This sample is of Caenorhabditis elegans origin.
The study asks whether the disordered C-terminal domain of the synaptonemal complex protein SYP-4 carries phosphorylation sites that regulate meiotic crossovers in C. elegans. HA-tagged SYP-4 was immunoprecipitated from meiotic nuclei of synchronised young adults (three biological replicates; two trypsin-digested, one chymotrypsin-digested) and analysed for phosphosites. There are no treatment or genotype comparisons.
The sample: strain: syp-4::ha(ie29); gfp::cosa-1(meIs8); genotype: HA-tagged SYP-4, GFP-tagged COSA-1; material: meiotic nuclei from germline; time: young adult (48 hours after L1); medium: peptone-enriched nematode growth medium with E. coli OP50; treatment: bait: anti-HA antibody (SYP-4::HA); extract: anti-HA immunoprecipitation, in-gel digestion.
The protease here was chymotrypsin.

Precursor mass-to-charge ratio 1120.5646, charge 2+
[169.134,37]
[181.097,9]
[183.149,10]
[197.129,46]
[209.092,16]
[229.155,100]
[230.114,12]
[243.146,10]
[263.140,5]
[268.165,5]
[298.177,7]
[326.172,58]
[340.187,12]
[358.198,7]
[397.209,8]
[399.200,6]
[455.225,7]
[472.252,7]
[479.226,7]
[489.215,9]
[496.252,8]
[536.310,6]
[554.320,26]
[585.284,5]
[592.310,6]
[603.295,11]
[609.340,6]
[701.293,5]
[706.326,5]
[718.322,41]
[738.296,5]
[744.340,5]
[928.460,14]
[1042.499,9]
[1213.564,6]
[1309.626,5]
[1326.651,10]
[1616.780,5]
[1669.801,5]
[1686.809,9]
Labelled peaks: 169.134 (PV-CO internal), 197.129 (PV internal), 229.155 (y2), 230.114 (b2), 243.146 (NK internal), 268.165 (APV internal), 326.172 (DPI internal), 340.187 (y3-H2O), 358.198 (y3), 397.209 (APVE internal), 399.200 (INGN internal), 455.225 (b4-NH3), 472.252 (b4), 489.215 (NKMD internal), 496.252 (PINGN internal), 536.310 (y5-H2O), 554.320 (y5), 585.284 (b5-H2O), 603.295 (b5), 609.340 (PINGNL internal), 701.293 (b6-NH3), 718.322 (b6), 928.460 (b8), 1042.499 (b9), 1213.564 (b11), 1309.626 (b12-NH3), 1326.651 (b12), 1669.801 (b16-NH3), 1686.809 (b16)
Plausible peptides:
1. TQNKMDPINGNLTSTAPVEPL | 99%
Mods: none
Monoisotopic mass: 2239.1154 Da
Cleavages seen: 11 of 20
Protein: Ras GTPase-activating protein-binding protein gtbp-1 (gtbp-1, Q21351)
Taxon: Caenorhabditis elegans
Observed mass: 2239.115 Da